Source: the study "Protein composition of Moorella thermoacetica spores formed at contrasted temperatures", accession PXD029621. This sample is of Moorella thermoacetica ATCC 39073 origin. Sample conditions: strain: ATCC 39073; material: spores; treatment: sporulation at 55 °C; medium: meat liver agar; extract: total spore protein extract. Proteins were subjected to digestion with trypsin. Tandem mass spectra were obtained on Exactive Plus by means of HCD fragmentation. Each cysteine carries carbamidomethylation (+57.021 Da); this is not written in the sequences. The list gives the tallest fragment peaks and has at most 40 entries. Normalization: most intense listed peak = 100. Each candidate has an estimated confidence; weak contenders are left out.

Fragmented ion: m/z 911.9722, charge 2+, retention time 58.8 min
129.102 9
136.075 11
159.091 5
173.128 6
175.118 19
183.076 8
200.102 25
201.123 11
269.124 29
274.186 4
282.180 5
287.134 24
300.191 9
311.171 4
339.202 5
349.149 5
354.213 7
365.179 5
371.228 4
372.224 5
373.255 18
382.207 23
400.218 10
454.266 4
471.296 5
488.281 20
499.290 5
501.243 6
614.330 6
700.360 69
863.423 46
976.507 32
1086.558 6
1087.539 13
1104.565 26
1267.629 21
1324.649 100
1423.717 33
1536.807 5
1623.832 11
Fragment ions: {"y(1) +R": 175.118, "y(2) +V": 274.186, "y(3) +V": 373.255, "y(4) +D": 488.281, "y(6) +PD": 700.360, "y(7) +Y": 863.423, "y(8) +L": 976.507, "y(9) +Q": 1104.565, "y(10) +Y": 1267.629, "y(11) +G": 1324.649, "y(12) +V": 1423.717, "y(13) +L": 1536.807, "y(14) +S": 1623.832, "b(2) +AQ": 200.102, "b(3) +S": 287.134, "b(4) +L": 400.218, "b(5) +V": 499.290, "y(9)-H2O": 1086.558, "y(9)-NH3": 1087.539, "b(2)-NH3": 183.076, "b(3)-H2O": 269.124, "b(4)-H2O": 382.207, "a(4)": 372.224, "SL-CO internal": 173.128, "SL internal": 201.123, "SLV-H2O internal": 282.180, "SLV internal": 300.191, "GYQ internal": 349.149, "Imm-Y": 136.075}
Best hit: AQSLVGYQLYPDDVVR (confident)
Chemical formula: C82H127N21O26
Calculated monoisotopic mass: 1821.9261 Da
Precursor error: +2.0 ppm
Bond coverage: 13 of 15
Precursor neutral mass: 1821.930 Da